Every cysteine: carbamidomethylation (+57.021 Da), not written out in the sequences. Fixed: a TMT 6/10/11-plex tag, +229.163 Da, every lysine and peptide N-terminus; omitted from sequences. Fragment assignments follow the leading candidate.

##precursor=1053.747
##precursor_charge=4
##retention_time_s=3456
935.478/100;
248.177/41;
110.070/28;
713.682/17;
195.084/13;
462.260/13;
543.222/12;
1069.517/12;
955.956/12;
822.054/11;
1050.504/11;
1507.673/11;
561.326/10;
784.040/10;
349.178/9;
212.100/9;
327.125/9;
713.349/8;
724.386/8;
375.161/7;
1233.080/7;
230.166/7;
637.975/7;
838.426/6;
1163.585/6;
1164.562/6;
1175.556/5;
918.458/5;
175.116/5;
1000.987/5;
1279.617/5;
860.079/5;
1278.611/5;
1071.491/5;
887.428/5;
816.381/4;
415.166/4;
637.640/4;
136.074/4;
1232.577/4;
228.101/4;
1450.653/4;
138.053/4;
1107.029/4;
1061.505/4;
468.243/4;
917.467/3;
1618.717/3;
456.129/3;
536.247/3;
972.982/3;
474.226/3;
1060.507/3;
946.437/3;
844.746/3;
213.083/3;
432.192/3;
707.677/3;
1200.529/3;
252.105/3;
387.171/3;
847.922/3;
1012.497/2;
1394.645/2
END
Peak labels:
175.116	y1
349.178	y3
462.260	y4
561.326	y5
724.386	y6
838.426	y7
935.478	y8
468.243	y8^2
1050.504	y9
1163.585	y10
1278.611	y11
1450.653	y13
1507.673	y14
1071.491	b8
536.247	b8^2
1200.529	b9
847.922	b11^2
955.956	b13^2
637.640	b13^3
1012.497	b14^2
1069.517	b15^2
713.349	b15^3
1175.556	b17^2
784.040	b17^3
1232.577	b18^2
822.054	b18^3
917.467	y8-18
918.458	y8-17
1618.717	y15-17
1060.507	b15-18^2
212.100	internal NP
213.083	internal PD
327.125	internal NPD
375.161	internal PNY
474.226	internal PNYV
110.070	H immonium
136.074	Y immonium
230.166	intact tag
637.975	b13^3 M+1
713.682	b15^3 M+1
1233.080	b18^2 M+1
1279.617	y11 M+1
Candidates:
* HGGYQPSDEHKTDLNPDNLQGGDDLDPNYVLSSR (0.99)
Mods: only the fixed ones
Calculated mass: 4211.0198 Da
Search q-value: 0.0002
Organism: Mus musculus
Measured neutral mass: 4210.959 Da
Stretches of unproven order: H1-D8, H10-K11, T12-D13, P16-D17, L19-Q20, G22-D23

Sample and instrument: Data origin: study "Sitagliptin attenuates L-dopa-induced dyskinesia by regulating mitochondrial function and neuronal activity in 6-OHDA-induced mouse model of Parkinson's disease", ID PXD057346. Species: Mus musculus. Protein digestion was performed with trypsin. Peptides were fragmented with HCD and the spectra were recorded on Orbitrap Exploris 240.